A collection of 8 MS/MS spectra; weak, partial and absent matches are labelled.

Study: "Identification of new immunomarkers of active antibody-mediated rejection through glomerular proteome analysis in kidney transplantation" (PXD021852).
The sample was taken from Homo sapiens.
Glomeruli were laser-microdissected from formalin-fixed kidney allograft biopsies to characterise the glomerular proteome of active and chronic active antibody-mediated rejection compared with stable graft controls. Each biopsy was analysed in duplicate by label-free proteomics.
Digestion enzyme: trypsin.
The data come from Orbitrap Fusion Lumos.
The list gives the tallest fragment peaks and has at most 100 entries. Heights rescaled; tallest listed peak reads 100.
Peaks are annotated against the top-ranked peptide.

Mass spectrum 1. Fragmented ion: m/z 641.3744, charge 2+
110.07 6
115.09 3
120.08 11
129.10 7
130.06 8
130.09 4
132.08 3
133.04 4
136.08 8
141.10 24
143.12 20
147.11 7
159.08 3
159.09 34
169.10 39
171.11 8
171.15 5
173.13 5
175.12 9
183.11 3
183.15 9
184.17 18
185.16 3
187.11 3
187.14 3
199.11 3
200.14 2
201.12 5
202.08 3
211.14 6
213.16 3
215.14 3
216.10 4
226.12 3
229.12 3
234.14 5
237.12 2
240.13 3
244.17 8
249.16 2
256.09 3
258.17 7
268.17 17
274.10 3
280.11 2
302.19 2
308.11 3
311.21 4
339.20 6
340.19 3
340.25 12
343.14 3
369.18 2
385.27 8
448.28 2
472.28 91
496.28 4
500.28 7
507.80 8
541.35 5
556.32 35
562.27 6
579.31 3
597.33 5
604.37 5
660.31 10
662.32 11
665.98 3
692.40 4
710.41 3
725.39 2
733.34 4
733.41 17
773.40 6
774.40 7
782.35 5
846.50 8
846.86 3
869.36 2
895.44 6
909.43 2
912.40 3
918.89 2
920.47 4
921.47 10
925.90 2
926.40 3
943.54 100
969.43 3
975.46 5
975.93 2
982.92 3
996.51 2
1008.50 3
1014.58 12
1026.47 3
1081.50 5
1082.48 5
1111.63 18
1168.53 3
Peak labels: 147.11 = y1, 234.14 = y2, 448.28 = y4, 604.37 = y5, 733.41 = y6, 846.50 = y7, 943.54 = y8, 472.28 = y8²⁺, 1014.58 = y9, 507.80 = y9²⁺, 1111.63 = y10, 556.32 = y10²⁺, 171.11 = b2, 268.17 = b3, 339.20 = b4, 129.10 = y1-H2O, 130.09 = y1-NH3, 143.12 = a2, 311.21 = a4, 141.10 = int PA-CO, 169.10 = int PA, 173.13 = int IS-CO, 183.11 = int IS-H2O, 183.15 = int LP-CO, 187.14 = int TI-CO, 201.12 = int IS, 211.14 = int LP, 215.14 = int TI, 340.19 = int PIE, 496.28 = int PIEK(+27.99), 597.33 = int PIEK(+27.99)T, 710.41 = int PIEK(+27.99)TI
Proposed sequence: GLPAPIEK(+27.99)TISK (0.90)
Chemical formula: C58H100N14O18

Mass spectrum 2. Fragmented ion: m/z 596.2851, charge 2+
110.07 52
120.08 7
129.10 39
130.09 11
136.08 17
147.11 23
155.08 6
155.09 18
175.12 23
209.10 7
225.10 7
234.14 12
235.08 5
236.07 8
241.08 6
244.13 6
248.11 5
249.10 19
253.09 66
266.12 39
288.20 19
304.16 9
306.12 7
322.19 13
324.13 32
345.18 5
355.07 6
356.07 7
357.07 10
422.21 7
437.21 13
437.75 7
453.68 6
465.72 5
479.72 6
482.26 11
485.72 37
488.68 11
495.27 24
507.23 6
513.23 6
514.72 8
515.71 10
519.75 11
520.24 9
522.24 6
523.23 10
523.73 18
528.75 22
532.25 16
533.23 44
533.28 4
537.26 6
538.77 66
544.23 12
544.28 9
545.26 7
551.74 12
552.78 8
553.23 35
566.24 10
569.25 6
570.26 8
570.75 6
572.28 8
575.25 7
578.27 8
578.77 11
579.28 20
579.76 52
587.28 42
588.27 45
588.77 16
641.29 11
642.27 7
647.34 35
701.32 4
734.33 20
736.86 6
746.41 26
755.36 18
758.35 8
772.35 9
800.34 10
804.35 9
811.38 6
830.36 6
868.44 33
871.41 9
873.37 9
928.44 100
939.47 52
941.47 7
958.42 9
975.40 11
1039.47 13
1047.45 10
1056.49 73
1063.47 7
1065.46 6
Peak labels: 147.11 = y1, 234.14 = y2, 642.27 = y5, 755.36 = y6, 868.44 = y7, 939.47 = y8, 538.77 = y9²⁺, 253.09 = b2, 324.13 = b3, 437.21 = b4, 701.32 = b6, 830.36 = b7, 958.42 = b8, 479.72 = b8²⁺, 523.23 = b9²⁺, 129.10 = y1-H2O, 130.09 = y1-NH3, 345.18 = y3-NH3, 235.08 = b2-H2O, 306.12 = b3-H2O, 514.72 = b9-NH3²⁺, 225.10 = a2, 587.28 = prec-H2O²⁺, 322.19 = int HAL, 110.07 = Imm-H
Proposed sequence: DHALLEEQSK with a sodium ion in place of a proton (+21.982 Da); the site is not settled (0.90)

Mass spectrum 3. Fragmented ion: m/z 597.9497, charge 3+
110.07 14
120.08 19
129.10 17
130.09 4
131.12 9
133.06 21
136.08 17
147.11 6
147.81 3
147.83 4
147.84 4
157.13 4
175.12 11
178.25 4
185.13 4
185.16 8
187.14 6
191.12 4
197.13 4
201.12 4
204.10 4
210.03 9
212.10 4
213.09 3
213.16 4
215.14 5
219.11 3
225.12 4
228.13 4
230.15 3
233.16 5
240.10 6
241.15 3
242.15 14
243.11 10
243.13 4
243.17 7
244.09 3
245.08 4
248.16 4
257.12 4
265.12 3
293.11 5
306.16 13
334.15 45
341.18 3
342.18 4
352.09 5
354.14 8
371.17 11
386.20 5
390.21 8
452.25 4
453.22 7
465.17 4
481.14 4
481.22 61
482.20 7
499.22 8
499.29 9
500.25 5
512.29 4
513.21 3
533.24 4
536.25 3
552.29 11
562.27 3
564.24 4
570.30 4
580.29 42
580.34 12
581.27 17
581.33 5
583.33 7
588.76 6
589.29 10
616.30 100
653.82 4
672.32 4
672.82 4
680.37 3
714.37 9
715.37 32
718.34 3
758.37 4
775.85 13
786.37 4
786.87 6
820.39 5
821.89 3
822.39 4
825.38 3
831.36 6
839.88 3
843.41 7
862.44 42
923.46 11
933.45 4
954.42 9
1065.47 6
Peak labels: 175.12 = y1, 820.39 = y6, 1065.47 = y8, 533.24 = y8²⁺, 653.82 = y10²⁺, 718.34 = y11²⁺, 775.85 = y12²⁺, 839.88 = y13²⁺, 242.15 = b2, 588.76 = y9-NH3²⁺, 831.36 = y13-NH3²⁺, 225.12 = b2-NH3, 954.42 = b8-H2O
Proposed sequence: LQDEIQNMK(+57.02)EEMAR (0.20); or LQDEIQNMKEEM(+57.02)AR (0.15)

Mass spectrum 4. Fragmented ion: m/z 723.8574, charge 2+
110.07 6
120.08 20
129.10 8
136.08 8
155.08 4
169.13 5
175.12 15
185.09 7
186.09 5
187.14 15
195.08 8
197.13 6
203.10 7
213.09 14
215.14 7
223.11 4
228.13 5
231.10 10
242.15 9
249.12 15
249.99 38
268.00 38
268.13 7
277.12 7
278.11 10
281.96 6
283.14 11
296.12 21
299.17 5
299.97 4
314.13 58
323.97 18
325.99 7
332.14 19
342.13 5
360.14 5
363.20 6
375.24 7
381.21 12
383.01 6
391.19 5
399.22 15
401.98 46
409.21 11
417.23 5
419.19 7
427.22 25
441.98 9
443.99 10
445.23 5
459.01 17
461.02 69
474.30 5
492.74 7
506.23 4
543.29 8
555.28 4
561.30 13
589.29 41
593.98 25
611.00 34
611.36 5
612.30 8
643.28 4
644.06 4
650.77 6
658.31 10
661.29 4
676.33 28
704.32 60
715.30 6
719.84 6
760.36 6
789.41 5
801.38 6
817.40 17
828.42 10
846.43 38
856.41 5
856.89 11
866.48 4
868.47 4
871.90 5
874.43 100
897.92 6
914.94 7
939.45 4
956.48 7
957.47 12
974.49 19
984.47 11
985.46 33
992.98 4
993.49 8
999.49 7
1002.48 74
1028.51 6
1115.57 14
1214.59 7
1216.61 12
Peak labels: 175.12 = y1, 419.19 = y3, 589.29 = y5, 704.32 = y6, 817.40 = y7, 409.21 = y7²⁺, 874.43 = y8, 1002.48 = y9, 1115.57 = y10, 1216.61 = y11, 231.10 = b2, 332.14 = b3, 445.23 = b4, 856.41 = y8-H2O, 984.47 = y9-H2O, 985.46 = y9-NH3, 492.74 = y9-H2O²⁺, 213.09 = b2-H2O, 314.13 = b3-H2O, 427.22 = b4-H2O, 555.28 = b5-H2O, 612.30 = b6-H2O, 203.10 = a2, 417.23 = a4, 299.17 = int IQG, 399.22 = int LDGL
Proposed sequence: ETTIQGLDGLS(+27.99)ER (0.85)
Chemical formula: C59H99N17O25

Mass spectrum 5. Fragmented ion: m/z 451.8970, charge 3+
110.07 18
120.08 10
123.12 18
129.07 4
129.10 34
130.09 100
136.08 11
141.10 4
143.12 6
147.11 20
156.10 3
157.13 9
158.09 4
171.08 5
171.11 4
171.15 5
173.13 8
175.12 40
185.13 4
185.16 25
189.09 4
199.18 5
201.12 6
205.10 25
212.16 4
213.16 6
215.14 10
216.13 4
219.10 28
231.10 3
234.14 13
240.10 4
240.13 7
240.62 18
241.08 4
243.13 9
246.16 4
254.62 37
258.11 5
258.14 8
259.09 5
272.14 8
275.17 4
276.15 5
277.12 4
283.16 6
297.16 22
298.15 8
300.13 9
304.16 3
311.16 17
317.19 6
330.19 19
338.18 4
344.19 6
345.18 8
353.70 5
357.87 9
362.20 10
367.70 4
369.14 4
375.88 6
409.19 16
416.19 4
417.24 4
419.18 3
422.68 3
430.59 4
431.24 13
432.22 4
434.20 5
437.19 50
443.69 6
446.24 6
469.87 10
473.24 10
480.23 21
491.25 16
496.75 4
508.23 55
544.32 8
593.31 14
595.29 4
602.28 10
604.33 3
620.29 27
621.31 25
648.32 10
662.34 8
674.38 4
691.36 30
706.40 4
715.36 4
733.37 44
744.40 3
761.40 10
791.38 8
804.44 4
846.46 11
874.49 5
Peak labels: 147.11 = y1, 234.14 = y2, 362.20 = y3, 491.25 = y4, 620.29 = y5, 733.37 = y6, 846.46 = y7, 300.13 = b2, 437.19 = b3, 219.10 = b3²⁺, 508.23 = b4, 254.62 = b4²⁺, 621.31 = b5, 311.16 = b5²⁺, 367.70 = b6²⁺, 432.22 = b7²⁺, 496.75 = b8²⁺, 129.10 = y1-H2O, 130.09 = y1-NH3, 216.13 = y2-H2O, 344.19 = y3-H2O, 345.18 = y3-NH3, 473.24 = y4-H2O, 602.28 = y5-H2O, 715.36 = y6-H2O, 419.18 = b3-H2O, 272.14 = a2, 409.19 = a3, 480.23 = a4, 593.31 = a5, 157.13 = int AL-CO, 185.13 = int AL, 215.14 = int LE-CO, 231.10 = int EE-CO, 240.10 = int EQ-H2O, 241.08 = int EE-H2O, 243.13 = int LE, 258.11 = int EQ, 259.09 = int EE, 110.07 = Imm-H
Proposed sequence: (+27.99)-RDHALLEEQSK (0.85)
Chemical formula: C56H92N18O21

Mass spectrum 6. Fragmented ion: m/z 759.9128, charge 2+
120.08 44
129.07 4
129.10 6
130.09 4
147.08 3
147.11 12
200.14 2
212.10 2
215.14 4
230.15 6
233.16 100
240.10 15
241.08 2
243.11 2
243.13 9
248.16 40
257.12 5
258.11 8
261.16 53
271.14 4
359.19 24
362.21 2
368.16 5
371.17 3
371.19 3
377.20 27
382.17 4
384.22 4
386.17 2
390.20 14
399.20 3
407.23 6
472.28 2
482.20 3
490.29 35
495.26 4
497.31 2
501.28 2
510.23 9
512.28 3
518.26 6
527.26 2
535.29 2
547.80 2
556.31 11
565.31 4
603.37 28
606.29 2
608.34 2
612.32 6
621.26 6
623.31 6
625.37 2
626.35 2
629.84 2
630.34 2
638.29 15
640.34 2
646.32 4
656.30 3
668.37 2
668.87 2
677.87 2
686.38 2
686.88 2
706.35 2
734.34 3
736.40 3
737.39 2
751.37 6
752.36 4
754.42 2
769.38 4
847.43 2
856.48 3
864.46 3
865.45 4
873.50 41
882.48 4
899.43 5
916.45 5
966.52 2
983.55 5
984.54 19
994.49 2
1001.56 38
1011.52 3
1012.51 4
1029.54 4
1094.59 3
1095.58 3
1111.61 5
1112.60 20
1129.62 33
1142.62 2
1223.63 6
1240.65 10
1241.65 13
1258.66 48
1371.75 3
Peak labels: 147.11 = y1, 248.16 = y2, 377.20 = y3, 490.29 = y4, 603.37 = y5, 873.50 = y7, 1001.56 = y8, 501.28 = y8²⁺, 1129.62 = y9, 565.31 = y9²⁺, 1258.66 = y10, 629.84 = y10²⁺, 1371.75 = y11, 686.38 = y11²⁺, 261.16 = b2, 390.20 = b3, 518.26 = b4, 646.32 = b5, 916.45 = b7, 1029.54 = b8, 1142.62 = b9, 129.10 = y1-H2O, 130.09 = y1-NH3, 230.15 = y2-H2O, 359.19 = y3-H2O, 472.28 = y4-H2O, 856.48 = y7-NH3, 983.55 = y8-H2O, 984.54 = y8-NH3, 1111.61 = y9-H2O, 1112.60 = y9-NH3, 556.31 = y9-H2O²⁺, 1240.65 = y10-H2O, 1241.65 = y10-NH3, 899.43 = b7-NH3, 1012.51 = b8-NH3, 233.16 = a2, 362.21 = a3, 215.14 = int LE-CO, 240.10 = int EQ-H2O, 243.11 = int QN, 243.13 = int LE, 257.12 = int QQ, 258.11 = int EQ, 271.14 = int NK(+27.99), 368.16 = int EQQ-H2O, 371.17 = int QQN, 371.19 = int LEQ, 384.22 = int NK(+27.99)L, 386.17 = int EQQ, 399.20 = int QNK(+27.99), 497.31 = int NK(+27.99)LL, 527.26 = int QQNK(+27.99), 120.08 = Imm-F, 630.34 = y10²⁺ iso1, 686.88 = y11²⁺ iso1
Proposed sequence: FLEQQNK(+27.99)LLETK (0.85)
Chemical formula: C68H111N17O22

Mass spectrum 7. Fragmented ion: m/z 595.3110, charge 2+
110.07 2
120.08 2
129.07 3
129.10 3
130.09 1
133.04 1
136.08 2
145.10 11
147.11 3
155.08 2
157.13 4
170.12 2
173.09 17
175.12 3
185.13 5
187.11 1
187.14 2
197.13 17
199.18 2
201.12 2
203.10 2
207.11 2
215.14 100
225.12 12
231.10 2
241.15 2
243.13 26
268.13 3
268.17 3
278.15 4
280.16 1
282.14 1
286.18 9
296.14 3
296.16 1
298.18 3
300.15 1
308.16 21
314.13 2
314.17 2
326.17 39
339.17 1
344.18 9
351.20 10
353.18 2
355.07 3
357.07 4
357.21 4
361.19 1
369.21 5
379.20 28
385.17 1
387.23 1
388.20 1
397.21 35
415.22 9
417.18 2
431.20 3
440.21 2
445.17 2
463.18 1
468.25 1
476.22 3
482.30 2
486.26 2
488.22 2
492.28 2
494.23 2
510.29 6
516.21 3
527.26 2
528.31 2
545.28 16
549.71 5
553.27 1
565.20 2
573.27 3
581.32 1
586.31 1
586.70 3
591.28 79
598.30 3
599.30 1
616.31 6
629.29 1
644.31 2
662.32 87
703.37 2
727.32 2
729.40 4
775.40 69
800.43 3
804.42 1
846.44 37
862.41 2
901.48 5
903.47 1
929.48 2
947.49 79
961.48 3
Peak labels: 147.11 = y1, 278.15 = y2, 379.20 = y3, 494.23 = y4, 591.28 = y5, 296.14 = y5²⁺, 662.32 = y6, 775.40 = y7, 388.20 = y7²⁺, 846.44 = y8, 947.49 = y9, 243.13 = b2, 344.18 = b3, 415.22 = b4, 528.31 = b5, 129.10 = y1-H2O, 130.09 = y1-NH3, 361.19 = y3-H2O, 476.22 = y4-H2O, 573.27 = y5-H2O, 644.31 = y6-H2O, 929.48 = y9-H2O, 225.12 = b2-H2O, 326.17 = b3-H2O, 397.21 = b4-H2O, 510.29 = b5-H2O, 581.32 = b6-H2O, 215.14 = a2, 387.23 = a4, 586.31 = prec-H2O²⁺, 145.10 = int TA-CO, 155.08 = int TA-H2O, 157.13 = int AL-CO, 173.09 = int TA, 185.13 = int AL, 268.17 = int ITA-H2O, 286.18 = int ITA, 314.13 = int PS(+27.99)T, 357.21 = int TALA, 385.17 = int APS(+27.99)T, 445.17 = int PS(+27.99)TM
Proposed sequence: EITALAPS(+27.99)TMK (0.90)
Chemical formula: C51H88N12O18S

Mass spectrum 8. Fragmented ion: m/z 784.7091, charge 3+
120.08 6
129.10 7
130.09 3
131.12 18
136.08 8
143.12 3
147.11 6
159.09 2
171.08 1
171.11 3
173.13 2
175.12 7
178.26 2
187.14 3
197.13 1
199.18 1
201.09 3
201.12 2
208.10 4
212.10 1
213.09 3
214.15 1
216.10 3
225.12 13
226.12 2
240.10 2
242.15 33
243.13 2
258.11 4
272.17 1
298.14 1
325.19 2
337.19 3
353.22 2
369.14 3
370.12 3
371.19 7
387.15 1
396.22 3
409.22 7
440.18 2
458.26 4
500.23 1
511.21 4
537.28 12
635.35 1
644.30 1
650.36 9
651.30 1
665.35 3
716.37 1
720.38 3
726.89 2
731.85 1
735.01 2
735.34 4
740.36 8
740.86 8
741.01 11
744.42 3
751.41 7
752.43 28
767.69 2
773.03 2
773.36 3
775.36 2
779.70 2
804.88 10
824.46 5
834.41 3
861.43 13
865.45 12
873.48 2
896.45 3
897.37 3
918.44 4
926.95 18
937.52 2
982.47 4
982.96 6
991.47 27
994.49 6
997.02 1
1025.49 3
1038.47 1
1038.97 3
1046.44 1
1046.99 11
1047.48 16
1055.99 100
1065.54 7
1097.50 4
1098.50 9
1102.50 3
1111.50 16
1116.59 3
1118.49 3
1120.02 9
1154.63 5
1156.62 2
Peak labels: 175.12 = y1, 409.22 = y3, 537.28 = y4, 650.36 = y5, 751.41 = y6, 865.45 = y7, 994.49 = y8, 1065.54 = y9, 740.36 = y12²⁺, 804.88 = y13²⁺, 861.43 = y14²⁺, 926.95 = y15²⁺, 991.47 = y16²⁺, 1055.99 = y17²⁺, 1120.02 = y18²⁺, 242.15 = b2, 371.19 = b3, 500.23 = b4, 644.30 = b10²⁺, 731.85 = y12-NH3²⁺, 918.44 = y15-NH3²⁺, 982.47 = y16-H2O²⁺, 982.96 = y16-NH3²⁺, 1046.99 = y17-H2O²⁺, 1047.48 = y17-NH3²⁺, 1111.50 = y18-NH3²⁺, 225.12 = b2-NH3, 214.15 = a2, 201.09 = int EA, 216.10 = int NT, 240.10 = int QE-H2O, 243.13 = int LQ(+0.98), 258.11 = int QE, 369.14 = int QEE-H2O, 387.15 = int QEE, 120.08 = Imm-F, 740.86 = y12²⁺ iso1
Proposed sequence: LQEEMLQ(+0.98)REEAENTLQSFR (0.90)
Chemical formula: C98H158N28O37S